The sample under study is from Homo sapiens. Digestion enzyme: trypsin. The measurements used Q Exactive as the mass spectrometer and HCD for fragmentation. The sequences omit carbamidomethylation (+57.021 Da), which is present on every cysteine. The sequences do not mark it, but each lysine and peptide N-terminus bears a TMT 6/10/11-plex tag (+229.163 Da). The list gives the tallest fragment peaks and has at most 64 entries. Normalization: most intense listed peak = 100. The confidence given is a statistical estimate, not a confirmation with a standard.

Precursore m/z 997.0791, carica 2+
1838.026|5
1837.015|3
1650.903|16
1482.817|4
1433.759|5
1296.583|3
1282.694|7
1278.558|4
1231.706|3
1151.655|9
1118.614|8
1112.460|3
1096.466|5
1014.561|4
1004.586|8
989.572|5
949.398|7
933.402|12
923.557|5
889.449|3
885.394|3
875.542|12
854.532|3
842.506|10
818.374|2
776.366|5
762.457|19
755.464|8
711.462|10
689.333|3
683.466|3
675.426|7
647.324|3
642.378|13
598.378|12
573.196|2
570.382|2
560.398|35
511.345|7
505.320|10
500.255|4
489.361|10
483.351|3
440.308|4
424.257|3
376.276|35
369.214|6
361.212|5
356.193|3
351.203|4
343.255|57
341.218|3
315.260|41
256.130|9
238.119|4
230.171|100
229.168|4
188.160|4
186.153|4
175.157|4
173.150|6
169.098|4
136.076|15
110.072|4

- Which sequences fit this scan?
  LPASLMFEISDALK
Confidence: 99%
Alternatives: none

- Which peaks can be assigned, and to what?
  y1 = 376.28 | y2 = 489.36 | y3 = 560.40 | y4 = 675.43 | y5 = 762.46 | y6 = 875.54 | y7 = 1004.59 | y8 = 1151.66 | y9 = 1282.69 | y11 = 1482.82 | y13 = 1650.90 | b1 = 343.26 | b2 = 440.31 | b3 = 511.35 | b4 = 598.38 | b5 = 711.46 | b6 = 842.51 | b7 = 989.57 | b8 = 1118.61 | b9 = 1231.71 | b11 = 1433.76 | a1 = 315.26 | a3 = 483.35 | a4 = 570.38 | a5 = 683.47 | int(PA) = 169.10 | int(PAS-H2O) = 238.12 | int(PAS) = 256.13 | int(PASL) = 369.21 | int(PASLM) = 500.26 | int(PASLMF) = 647.32 | cleaved tag = 230.17

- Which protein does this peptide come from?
  Target of Nesh-SH3 (ABI3BP, Q7Z7G0), residues 287 to 300.